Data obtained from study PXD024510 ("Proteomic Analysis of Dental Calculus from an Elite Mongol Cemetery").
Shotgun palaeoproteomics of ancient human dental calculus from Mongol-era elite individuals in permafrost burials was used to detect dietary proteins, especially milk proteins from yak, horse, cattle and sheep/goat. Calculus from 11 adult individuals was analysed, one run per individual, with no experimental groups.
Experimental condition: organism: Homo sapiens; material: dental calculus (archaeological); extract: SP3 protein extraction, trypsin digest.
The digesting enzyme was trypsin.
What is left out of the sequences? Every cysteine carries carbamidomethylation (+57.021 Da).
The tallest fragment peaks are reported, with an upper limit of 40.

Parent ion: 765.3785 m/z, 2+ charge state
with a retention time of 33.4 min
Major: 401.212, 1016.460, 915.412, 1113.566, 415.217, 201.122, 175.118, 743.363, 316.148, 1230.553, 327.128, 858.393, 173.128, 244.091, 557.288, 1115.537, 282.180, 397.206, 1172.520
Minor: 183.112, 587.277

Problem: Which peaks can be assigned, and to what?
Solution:
173.128	a2
175.118	y1
183.112	b2-18
201.122	b2
282.180	b3-18
316.148	int(TVD)
397.206	b4-18
401.212	y3
415.217	b4
587.277	y5
743.363	y7
858.393	y8
915.412	y9
1016.460	y10
1115.537	y11
1230.553	y12

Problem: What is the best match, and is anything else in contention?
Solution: VTVDVTGN[Deamidated]GVADPER 99%